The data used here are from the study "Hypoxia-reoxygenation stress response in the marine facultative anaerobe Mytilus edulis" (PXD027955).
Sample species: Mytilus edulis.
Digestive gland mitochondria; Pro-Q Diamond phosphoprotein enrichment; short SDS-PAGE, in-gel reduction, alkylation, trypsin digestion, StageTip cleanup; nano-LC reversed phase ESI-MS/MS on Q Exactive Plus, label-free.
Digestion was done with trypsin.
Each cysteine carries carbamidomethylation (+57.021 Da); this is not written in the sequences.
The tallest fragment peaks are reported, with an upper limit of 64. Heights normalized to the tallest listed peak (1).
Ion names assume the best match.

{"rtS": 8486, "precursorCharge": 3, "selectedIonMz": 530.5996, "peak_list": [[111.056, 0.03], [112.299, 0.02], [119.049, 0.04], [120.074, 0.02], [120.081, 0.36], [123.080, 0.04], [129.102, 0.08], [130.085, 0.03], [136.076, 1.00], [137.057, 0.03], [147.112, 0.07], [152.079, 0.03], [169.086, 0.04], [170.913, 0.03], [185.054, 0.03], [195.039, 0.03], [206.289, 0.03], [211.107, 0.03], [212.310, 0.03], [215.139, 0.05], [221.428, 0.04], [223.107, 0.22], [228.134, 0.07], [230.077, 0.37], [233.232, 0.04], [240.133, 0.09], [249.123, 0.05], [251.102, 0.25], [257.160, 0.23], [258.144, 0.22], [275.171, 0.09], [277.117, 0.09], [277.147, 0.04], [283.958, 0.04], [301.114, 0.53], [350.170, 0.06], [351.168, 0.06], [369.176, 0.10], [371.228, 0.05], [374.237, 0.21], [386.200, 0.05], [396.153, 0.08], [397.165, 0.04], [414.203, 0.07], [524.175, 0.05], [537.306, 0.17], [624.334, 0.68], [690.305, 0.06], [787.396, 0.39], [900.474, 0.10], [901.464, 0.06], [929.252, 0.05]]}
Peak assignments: 120.081 [imm. F] | 129.102 [y_1-H2O] | 130.085 [y_1-NH3] | 136.076 [imm. Y] | 147.112 [y_1] | 223.107 [internal-YS-CO] | 228.134 [internal-VQ] | 230.077 [b_2] | 249.123 [internal-FE-CO] | 251.102 [internal-YS] | 257.160 [y_2-H2O] | 258.144 [y_2-NH3] | 275.171 [y_2] | 277.117 [internal-FE] | 301.114 [b_3] | 350.170 [internal-SYV] | 374.237 [y_3] | 386.200 [a_4] | 397.165 [b_4-NH3] | 414.203 [b_4] | 537.306 [y_4] | 624.334 [y_5] | 690.305 [b_6] | 787.396 [y_6] | 900.474 [y_7]
Interpretation: DNALFELYSYVQK
Estimated probability: 99%
Other candidates: none
Modified residues: none | Monoisotopic mass: 1588.7773 Da | Error: -0.2 ppm | Share of listed intensity explained: 82% | Measured neutral mass: 1588.777 Da | Residues the ladder does not order: D1-N2, F5-E6